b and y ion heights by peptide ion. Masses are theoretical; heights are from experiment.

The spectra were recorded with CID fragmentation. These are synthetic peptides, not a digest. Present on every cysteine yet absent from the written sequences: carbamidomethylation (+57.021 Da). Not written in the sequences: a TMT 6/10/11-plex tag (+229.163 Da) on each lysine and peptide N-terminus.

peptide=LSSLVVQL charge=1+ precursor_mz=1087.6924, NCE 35
343.254 ... 0.03 <b1>
430.286 ... 0.06 <b2>
517.318 ... 0.16 <b3>
630.402 ... 0.49 <b4>
729.471 ... 1.00 <b5>
828.539 ... 0.89 <b6>
956.598 ... 0.65 <b7>

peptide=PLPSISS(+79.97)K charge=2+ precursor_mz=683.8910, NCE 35
327.223 ... 0.03 <b1>
372.199 ... 0.01 <y4 2+>
376.276 ... 0.63 <y1>
440.307 ... 1.00 <b2>
464.241 ... 0.04 <y6 2+>
520.783 ... 0.03 <y7 2+>
537.360 ... 0.03 <b3>
543.274 ... 0.06 <y2>
624.392 ... 0.10 <b4>
630.306 ... 0.17 <y3>
737.476 ... 0.19 <b5>
743.390 ... 0.03 <y4>
824.508 ... 0.09 <b6>
830.422 ... 0.31 <y5>
927.475 ... 0.44 <y6>
991.506 ... 0.04 <b7>
1040.559 ... 0.04 <y7>

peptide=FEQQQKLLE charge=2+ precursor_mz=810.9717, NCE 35
377.239 ... 0.07 <b1>
506.281 ... 0.16 <b2>
624.361 ... 0.54 <b6 2+>
634.340 ... 0.08 <b3>
680.903 ... 1.00 <b7 2+>
731.486 ... 0.10 <y4>
737.445 ... 0.77 <b8 2+>
762.398 ... 0.08 <b4>
859.545 ... 0.07 <y5>
890.457 ... 0.09 <b5>
987.604 ... 0.06 <y6>
1115.662 ... 0.12 <y7>
1244.705 ... 0.09 <y8>

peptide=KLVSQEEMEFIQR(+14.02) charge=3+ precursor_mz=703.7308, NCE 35
294.218 ... 0.20 <b1 2+>
317.193 ... 0.05 <y2>
350.760 ... 0.29 <b2 2+>
400.294 ... 0.37 <b3 2+>
430.277 ... 0.12 <y3>
443.810 ... 0.42 <b4 2+>
507.839 ... 0.37 <b5 2+>
548.261 ... 0.01 <y8 2+>
572.361 ... 0.67 <b6 2+>
577.346 ... 0.36 <y4>
587.428 ... 0.11 <b1>
612.290 ... 0.02 <y9 2+>
636.882 ... 0.79 <b7 2+>
655.806 ... 0.03 <y10 2+>
706.388 ... 0.01 <y5>
761.882 ... 0.03 <y12 2+>
766.923 ... 1.00 <b9 2+>
799.581 ... 0.11 <b3>
837.429 ... 0.25 <y6>
840.458 ... 0.77 <b10 2+>
886.613 ... 0.08 <b4>
897.000 ... 0.11 <b11 2+>
961.029 ... 0.21 <b12 2+>
966.471 ... 0.36 <y7>
1014.671 ... 0.04 <b5>
1095.514 ... 0.18 <y8>
1143.714 ... 0.02 <b6>
1223.573 ... 0.06 <y9>
1272.756 ... 0.02 <b7>
1310.604 ... 0.26 <y10>
1409.673 ... 0.05 <y11>
1522.757 ... 0.01 <y12>